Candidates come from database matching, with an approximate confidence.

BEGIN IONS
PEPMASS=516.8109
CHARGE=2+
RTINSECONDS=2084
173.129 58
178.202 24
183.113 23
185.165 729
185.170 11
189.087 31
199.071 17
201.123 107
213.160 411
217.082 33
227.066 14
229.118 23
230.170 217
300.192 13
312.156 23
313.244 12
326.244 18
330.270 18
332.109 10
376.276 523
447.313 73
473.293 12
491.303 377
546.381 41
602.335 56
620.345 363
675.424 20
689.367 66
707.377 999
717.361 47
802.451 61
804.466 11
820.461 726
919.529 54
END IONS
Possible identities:
  IVLSEDK[TMT6plex]: firm
Formula: C43[13C]4H82N9[15N]O15; Calculated mass: 1031.6066 Da; Matched intensity: 94%; Protein match: Beta-mannosidase (Manba, Q8K2I4); Taxon: Mus musculus; Neutral mass: 1031.607 Da; Residues the ladder does not order: none
Ion assignments:
707.377 → y4
185.165 → a2
820.461 → y5
376.276 → y1
213.160 → b2
491.303 → y2
620.345 → y3
230.170 → tag ion
201.123 → internal-LS
689.367 → y4-H2O
802.451 → y5-H2O
173.129 → internal-LS-CO
602.335 → y3-H2O
919.529 → y6
217.082 → internal-SE
189.087 → internal-SE-CO
183.113 → internal-LS-H2O
326.244 → b3
199.071 → internal-SE-H2O
300.192 → internal-VLS
473.293 → y2-H2O
332.109 → internal-SED

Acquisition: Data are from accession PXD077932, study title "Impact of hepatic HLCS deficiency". This one is from Mus musculus. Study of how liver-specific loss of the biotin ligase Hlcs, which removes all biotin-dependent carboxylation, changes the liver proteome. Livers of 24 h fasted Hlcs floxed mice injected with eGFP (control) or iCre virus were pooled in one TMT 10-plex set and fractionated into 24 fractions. Conditions of this sample: run type: fraction series; material: liver; genotype: Hlcs floxed; time: 24 h fasted; tmt mix: eGFP-injected control and iCre-injected Hlcs liver knockout; fraction: 19. The peptides come from proteins digested with trypsin. Fragment spectra were generated by HCD and measured on Orbitrap Fusion Lumos.